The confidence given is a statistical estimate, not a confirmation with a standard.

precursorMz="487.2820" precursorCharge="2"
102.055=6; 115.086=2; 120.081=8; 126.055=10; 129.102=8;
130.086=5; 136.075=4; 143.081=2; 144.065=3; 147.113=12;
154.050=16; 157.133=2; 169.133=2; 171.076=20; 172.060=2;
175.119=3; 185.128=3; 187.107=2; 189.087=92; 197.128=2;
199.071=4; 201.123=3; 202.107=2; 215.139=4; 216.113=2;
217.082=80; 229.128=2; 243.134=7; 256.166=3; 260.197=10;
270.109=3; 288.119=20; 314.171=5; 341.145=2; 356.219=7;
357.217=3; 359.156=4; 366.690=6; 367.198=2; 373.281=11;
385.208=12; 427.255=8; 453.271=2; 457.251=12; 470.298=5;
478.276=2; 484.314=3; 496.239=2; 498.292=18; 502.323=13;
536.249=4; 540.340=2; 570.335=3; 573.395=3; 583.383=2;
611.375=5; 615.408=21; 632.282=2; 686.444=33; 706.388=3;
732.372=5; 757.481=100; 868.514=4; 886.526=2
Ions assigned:
757.481: y7
189.087: a2
217.082: b2
686.444: y6
615.408: y5
288.119: b3
502.323: y4
385.208: internal-EAAL
147.113: y1
373.281: y3
260.197: y2
129.102: y1-H2O
427.255: internal-ALEL
356.219: internal-LEL
243.134: internal-LE
102.055: immonium E
130.086: y1-NH3
314.171: internal-ALE
359.156: b4
215.139: internal-LE-CO
868.514: y8-H2O
199.071: b2-H2O
484.314: y4-H2O
256.166: internal-AAL
270.109: b3-H2O
185.128: internal-AL
478.276: precursor-H2O++
886.526: y8
157.133: internal-AL-CO
143.081: internal-AA
341.145: b4-H2O
115.086: internal-AA-CO
Proposed peptides:
* SEAALELIK (confident)
Modified residues: none
Monoisotopic mass: 972.5492 Da
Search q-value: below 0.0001
Measured neutral mass: 972.549 Da

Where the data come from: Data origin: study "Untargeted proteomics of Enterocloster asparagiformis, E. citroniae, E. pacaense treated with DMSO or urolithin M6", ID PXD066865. Sample conditions: material: cell lysate; treatment: vehicle (DMSO); time: 4 h. enzyme=trypsin. Tandem mass spectra were obtained on Orbitrap Fusion.